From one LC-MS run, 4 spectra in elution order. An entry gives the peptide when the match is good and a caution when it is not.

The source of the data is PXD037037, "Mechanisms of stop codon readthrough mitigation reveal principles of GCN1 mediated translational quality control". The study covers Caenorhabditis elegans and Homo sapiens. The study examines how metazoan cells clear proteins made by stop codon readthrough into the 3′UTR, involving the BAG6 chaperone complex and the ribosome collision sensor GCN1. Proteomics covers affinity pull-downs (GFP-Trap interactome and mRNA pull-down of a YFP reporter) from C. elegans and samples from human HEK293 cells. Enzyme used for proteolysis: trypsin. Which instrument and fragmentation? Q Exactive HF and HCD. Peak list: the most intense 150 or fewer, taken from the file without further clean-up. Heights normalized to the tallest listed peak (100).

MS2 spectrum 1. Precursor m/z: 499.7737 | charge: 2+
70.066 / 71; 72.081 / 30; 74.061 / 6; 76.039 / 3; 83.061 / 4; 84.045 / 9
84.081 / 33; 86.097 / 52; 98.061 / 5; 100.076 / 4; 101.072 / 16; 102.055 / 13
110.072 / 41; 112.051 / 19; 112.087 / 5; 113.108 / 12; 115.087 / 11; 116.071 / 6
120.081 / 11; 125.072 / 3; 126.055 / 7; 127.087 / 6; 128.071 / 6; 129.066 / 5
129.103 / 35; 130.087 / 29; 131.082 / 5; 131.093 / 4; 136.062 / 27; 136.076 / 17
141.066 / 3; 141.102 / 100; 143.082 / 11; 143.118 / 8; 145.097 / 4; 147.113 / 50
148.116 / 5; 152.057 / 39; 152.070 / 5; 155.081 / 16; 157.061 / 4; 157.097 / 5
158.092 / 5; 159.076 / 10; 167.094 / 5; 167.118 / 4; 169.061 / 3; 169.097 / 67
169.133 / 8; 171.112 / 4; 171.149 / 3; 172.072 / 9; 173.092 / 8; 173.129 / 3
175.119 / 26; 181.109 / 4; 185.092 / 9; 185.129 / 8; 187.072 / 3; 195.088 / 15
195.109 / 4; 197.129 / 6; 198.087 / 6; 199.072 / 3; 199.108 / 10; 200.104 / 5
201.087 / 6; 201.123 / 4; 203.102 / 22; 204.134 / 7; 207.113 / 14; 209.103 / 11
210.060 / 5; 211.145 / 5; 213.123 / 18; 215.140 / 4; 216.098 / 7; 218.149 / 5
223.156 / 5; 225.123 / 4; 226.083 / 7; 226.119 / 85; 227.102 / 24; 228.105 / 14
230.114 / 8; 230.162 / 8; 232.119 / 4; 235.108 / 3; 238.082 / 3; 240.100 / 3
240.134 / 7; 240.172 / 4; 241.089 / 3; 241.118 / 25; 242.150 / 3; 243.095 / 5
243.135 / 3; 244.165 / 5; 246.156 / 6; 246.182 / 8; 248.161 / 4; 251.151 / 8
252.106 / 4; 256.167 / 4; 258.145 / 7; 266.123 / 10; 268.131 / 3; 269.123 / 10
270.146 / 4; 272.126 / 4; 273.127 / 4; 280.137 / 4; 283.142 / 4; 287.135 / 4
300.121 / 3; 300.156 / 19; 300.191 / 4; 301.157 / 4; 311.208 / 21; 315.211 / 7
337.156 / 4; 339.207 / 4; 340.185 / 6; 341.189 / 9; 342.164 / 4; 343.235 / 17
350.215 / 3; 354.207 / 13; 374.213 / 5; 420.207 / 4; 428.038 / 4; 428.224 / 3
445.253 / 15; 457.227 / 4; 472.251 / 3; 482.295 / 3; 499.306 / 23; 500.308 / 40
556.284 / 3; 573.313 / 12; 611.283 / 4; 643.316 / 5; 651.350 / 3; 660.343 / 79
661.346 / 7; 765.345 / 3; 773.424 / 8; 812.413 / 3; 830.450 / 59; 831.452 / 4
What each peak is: 175.119 -> y1, 246.156 -> y2, 374.213 -> y3, 445.253 -> y4, 573.313 -> y5, 660.343 -> y6, 773.424 -> y7, 830.450 -> y8, 98.061 -> b1, 169.097 -> b2, 226.119 -> b3, 339.207 -> b4, 158.092 -> y1-NH3, 428.224 -> y4-NH3, 556.284 -> y5-NH3, 643.316 -> y6-NH3, 70.066 -> a1, 141.102 -> a2, 311.208 -> a4, 240.134 -> GIS-H2O internal, 242.150 -> AGI internal, 258.145 -> GIS internal, 269.123 -> SQA-H2O internal, 287.135 -> SQA internal, 84.045 -> imm. Q-NH3, 86.097 -> imm. L/I, 101.072 -> imm. Q, 112.087 -> imm. R-NH3, 661.346 -> y6 isotope, 831.452 -> y8 isotope
Best hit: [+26.0157]-AAGISQAQAR
Match confidence: 0.80
Measured neutral mass: 997.533 Da

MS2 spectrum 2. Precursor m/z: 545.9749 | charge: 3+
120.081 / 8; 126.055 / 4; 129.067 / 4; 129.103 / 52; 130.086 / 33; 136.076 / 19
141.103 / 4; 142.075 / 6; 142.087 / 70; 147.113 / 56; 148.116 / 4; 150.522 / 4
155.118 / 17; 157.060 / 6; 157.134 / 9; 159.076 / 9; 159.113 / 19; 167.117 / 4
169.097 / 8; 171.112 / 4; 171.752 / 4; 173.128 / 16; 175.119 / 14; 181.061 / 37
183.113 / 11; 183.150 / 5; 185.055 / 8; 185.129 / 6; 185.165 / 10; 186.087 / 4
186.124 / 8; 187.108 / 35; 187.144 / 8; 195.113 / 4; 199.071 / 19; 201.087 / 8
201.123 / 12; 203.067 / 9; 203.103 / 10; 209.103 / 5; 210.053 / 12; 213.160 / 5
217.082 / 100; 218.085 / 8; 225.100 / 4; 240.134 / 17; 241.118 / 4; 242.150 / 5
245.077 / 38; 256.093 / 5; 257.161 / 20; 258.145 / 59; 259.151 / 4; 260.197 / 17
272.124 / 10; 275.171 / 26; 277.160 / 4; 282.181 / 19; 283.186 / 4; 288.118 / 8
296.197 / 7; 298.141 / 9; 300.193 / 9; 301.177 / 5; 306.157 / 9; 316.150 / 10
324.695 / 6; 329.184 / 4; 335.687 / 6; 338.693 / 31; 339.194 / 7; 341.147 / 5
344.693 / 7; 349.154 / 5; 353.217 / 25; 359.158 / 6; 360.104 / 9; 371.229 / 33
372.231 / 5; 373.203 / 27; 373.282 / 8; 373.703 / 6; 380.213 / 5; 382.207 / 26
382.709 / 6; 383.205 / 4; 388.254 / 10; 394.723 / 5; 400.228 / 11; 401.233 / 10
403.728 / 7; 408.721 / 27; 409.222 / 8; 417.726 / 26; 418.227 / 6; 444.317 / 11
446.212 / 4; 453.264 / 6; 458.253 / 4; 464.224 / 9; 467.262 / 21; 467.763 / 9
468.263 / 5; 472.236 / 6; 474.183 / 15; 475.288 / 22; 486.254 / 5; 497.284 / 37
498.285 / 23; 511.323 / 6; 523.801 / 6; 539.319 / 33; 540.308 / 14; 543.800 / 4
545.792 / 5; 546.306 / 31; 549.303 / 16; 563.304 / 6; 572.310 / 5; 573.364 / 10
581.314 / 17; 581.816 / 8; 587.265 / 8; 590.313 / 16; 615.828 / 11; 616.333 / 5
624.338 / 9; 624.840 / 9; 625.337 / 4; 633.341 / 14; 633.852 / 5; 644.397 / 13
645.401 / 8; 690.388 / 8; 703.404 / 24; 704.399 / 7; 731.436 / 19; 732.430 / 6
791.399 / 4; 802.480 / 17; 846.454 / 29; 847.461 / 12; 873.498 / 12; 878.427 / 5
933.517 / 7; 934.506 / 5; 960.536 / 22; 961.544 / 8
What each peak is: 147.113 -> y1, 275.171 -> y2, 388.254 -> y3, 475.288 -> y4, 590.313 -> y5, 703.404 -> y6, 802.480 -> y7, 873.498 -> y8, 960.536 -> y9, 549.303 -> y10++, 633.341 -> y12++, 258.145 -> b2, 371.229 -> b3, 539.319 -> b5, 338.693 -> b6++, 382.207 -> b7++, 417.726 -> b8++, 933.517 -> b9, 467.262 -> b9++, 523.801 -> b10++, 581.314 -> b11++, 624.840 -> b12++, 129.103 -> y1-H2O, 130.086 -> y1-NH3, 257.161 -> y2-H2O, 458.253 -> y4-NH3, 572.310 -> y5-H2O, 624.338 -> y12-H2O++, 240.134 -> b2-H2O, 241.118 -> b2-NH3, 353.217 -> b3-H2O, 373.203 -> b7-H2O++, 408.721 -> b8-H2O++, 615.828 -> b12-H2O++, 159.113 -> a1, 511.323 -> a5, 141.103 -> PA-CO internal, 157.134 -> AL-CO internal, 159.076 -> SA internal, 169.097 -> PA internal, 171.112 -> AV internal, 173.128 -> SL-CO internal, 183.113 -> SL-H2O internal, 185.055 -> DS-H2O internal, 185.129 -> AL internal, 185.165 -> VL-CO internal, 201.123 -> SL internal, 203.067 -> DS internal, 209.103 -> AH internal, 213.160 -> VL internal, 225.100 -> HS internal, 242.150 -> LQ internal, 282.181 -> ALP internal, 298.141 -> LDS-H2O internal, 306.157 -> PAH internal, 316.150 -> LDS internal, 329.184 -> SLQ internal, 464.224 -> PAHSA internal, 148.116 -> y1 isotope, 259.151 -> b2 isotope, 283.186 -> ALP internal isotope, 339.194 -> b6++ isotope, 372.231 -> b3 isotope, 373.703 -> b7-H2O++ isotope, 382.709 -> b7++ isotope, 409.222 -> b8-H2O++ isotope, 418.227 -> b8++ isotope, 467.763 -> b9++ isotope, 468.263 -> b9++ 2nd isotope, 581.816 -> b11++ isotope, 616.333 -> b12-H2O++ isotope, 625.337 -> b12++ isotope, 961.544 -> y9 isotope
Best hit: K[+58.0055]ALPAHSAVLDSLQK
Match confidence: 0.75
Measured neutral mass: 1634.903 Da

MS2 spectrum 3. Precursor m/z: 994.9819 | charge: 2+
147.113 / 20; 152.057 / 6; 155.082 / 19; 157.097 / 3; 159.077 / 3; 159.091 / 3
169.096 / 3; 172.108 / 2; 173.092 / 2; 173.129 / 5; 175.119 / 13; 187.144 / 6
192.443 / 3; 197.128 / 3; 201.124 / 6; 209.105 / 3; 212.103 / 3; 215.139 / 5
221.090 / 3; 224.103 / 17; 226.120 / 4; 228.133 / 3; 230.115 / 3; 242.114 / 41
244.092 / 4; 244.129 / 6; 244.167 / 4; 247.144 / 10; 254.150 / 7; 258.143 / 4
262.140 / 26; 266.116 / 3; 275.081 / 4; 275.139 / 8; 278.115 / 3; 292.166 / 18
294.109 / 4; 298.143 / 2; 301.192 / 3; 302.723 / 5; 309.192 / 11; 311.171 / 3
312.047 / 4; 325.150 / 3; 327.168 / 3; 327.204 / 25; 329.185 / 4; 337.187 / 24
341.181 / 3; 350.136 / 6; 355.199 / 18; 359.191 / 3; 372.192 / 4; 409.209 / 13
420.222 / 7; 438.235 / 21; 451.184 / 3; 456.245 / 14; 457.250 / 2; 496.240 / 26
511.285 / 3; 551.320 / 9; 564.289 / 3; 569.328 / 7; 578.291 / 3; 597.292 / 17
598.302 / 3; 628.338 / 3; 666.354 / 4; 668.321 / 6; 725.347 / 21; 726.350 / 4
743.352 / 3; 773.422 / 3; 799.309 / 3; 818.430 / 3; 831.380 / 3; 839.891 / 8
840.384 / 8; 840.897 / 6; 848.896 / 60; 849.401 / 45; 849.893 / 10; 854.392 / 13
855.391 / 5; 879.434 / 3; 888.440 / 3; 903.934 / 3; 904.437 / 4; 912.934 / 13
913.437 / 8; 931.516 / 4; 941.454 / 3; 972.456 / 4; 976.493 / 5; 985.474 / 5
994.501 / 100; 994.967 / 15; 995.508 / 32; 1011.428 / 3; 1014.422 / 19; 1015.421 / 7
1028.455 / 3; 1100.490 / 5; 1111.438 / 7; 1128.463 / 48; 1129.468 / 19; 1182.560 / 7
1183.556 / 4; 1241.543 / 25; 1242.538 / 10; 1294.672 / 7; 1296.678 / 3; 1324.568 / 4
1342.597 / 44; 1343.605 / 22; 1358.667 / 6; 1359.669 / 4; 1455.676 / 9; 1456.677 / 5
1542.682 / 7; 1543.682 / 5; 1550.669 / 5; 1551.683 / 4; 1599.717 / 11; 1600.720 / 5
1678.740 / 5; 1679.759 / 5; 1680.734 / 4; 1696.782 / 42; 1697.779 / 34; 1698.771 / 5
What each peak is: 147.113 -> y1, 262.140 -> y2, 409.209 -> y3, 496.240 -> y4, 597.292 -> y5, 668.321 -> y6, 725.347 -> y7, 854.392 -> y8, 1014.422 -> y9, 1128.463 -> y10, 1241.543 -> y11, 1342.597 -> y12, 1455.676 -> y13, 1599.717 -> y15, 1696.782 -> y16, 848.896 -> y16++, 912.934 -> y17++, 292.166 -> b2, 244.129 -> y2-H2O, 1111.438 -> y10-NH3, 1324.568 -> y12-H2O, 839.891 -> y16-H2O++, 903.934 -> y17-H2O++, 275.139 -> b2-NH3, 372.192 -> b3-NH3, 628.338 -> b6-H2O, 985.474 -> precursor-H2O++, 155.082 -> PG internal, 173.092 -> AT internal, 173.129 -> SI-CO internal, 187.144 -> IT-CO internal, 197.128 -> IT-H2O internal, 201.124 -> SI internal, 212.103 -> GAT-H2O internal, 215.139 -> IT internal, 224.103 -> PGS-H2O internal, 228.133 -> IN internal, 230.115 -> GAT internal, 242.114 -> PGS internal, 258.143 -> GSI internal, 275.081 -> NC[+57.0215] internal, 311.171 -> TIN-H2O internal, 329.185 -> TIN internal, 350.136 -> SFD internal, 355.199 -> PGSI internal, 359.191 -> GSIT internal, 451.184 -> TSFD internal, 456.245 -> PGSIT internal, 569.328 -> PGSITI internal, 457.250 -> PGSIT internal isotope, 726.350 -> y7 isotope, 849.401 -> y16++ isotope, 855.391 -> y8 isotope, 904.437 -> y17-H2O++ isotope, 913.437 -> y17++ isotope, 1015.421 -> y9 isotope, 1129.468 -> y10 isotope, 1242.538 -> y11 isotope, 1343.605 -> y12 isotope, 1456.677 -> y13 isotope, 1600.720 -> y15 isotope, 1697.779 -> y16 isotope, 1698.771 -> y16 2nd isotope
Best hit: YKPGSITINC[+57.0215]EGATSFDK via the M+1 peak
Match confidence: 0.99
Calculated monoisotopic mass: 1986.9357 Da; From protein: Probable sodium/potassium-transporting ATPase subunit beta-3 (nkb-3, Q9XUY5); Organism: Caenorhabditis elegans; Measured neutral mass: 1987.949 Da (M+1 peak)

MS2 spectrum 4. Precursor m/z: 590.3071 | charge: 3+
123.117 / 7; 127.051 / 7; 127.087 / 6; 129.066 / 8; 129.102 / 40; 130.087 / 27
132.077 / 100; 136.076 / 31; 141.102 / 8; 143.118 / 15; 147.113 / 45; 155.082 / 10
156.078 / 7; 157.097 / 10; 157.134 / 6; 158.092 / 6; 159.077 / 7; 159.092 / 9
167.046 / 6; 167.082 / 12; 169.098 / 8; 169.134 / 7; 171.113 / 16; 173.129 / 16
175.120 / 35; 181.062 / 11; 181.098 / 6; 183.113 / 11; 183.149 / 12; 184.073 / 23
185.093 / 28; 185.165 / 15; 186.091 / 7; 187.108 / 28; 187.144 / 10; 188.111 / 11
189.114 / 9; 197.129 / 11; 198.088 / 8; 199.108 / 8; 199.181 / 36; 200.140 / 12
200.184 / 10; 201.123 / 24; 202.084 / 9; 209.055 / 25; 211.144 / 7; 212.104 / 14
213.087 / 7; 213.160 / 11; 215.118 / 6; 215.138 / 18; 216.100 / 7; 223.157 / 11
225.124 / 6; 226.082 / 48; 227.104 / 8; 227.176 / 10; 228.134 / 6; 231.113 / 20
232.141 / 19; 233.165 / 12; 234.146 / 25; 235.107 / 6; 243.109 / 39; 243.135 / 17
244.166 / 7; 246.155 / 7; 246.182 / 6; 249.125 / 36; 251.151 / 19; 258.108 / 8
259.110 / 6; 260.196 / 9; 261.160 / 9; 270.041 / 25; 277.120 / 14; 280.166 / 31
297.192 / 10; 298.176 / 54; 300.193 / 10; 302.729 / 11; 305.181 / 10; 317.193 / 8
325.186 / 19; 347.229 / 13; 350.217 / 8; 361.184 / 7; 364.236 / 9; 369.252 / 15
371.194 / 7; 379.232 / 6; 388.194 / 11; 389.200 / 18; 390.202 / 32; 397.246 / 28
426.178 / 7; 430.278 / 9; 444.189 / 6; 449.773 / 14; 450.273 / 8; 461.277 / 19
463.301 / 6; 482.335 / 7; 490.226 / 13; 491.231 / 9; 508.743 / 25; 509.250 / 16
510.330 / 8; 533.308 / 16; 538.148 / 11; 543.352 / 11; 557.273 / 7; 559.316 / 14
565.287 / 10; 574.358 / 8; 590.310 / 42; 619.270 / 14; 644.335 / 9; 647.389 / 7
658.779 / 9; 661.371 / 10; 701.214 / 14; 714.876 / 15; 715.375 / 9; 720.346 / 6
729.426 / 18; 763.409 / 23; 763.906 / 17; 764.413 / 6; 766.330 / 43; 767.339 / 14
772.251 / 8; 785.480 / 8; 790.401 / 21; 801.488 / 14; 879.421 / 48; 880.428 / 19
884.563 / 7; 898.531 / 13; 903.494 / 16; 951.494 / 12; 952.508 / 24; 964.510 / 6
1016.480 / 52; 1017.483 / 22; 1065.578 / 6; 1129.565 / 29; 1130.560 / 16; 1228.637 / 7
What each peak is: 175.120 -> y1, 232.141 -> y2, 361.184 -> y3, 490.226 -> y4, 619.270 -> y5, 766.330 -> y6, 879.421 -> y7, 1016.480 -> y8, 508.743 -> y8++, 1129.565 -> y9, 565.287 -> y9++, 1228.637 -> y10, 714.876 -> y12++, 763.409 -> y13++, 243.109 -> b2, 158.092 -> y1-NH3, 226.082 -> b2-NH3, 280.166 -> PSL-H2O internal, 298.176 -> PSL internal, 300.193 -> SLV internal, 350.217 -> VLH internal, 364.236 -> LHL internal, 390.202 -> LFE internal, 397.246 -> PSLV internal, 463.301 -> LVLH internal, 510.330 -> PSLVL internal, 647.389 -> PSLVLH internal, 491.231 -> y4 isotope, 509.250 -> y8++ isotope, 715.375 -> y12++ isotope, 763.906 -> y13++ isotope, 764.413 -> y13++ 2nd isotope, 767.339 -> y6 isotope, 880.428 -> y7 isotope, 1017.483 -> y8 isotope, 1130.560 -> y9 isotope
Best hit: NQPSLVLHLFEEEGR via the M+1 peak
Match confidence: 0.99
Calculated monoisotopic mass: 1766.8951 Da; From protein: ATP-dependent zinc metalloprotease YME1 homolog (ymel-1, P54813); Organism: Caenorhabditis elegans; Measured neutral mass: 1767.899 Da (M+1 peak)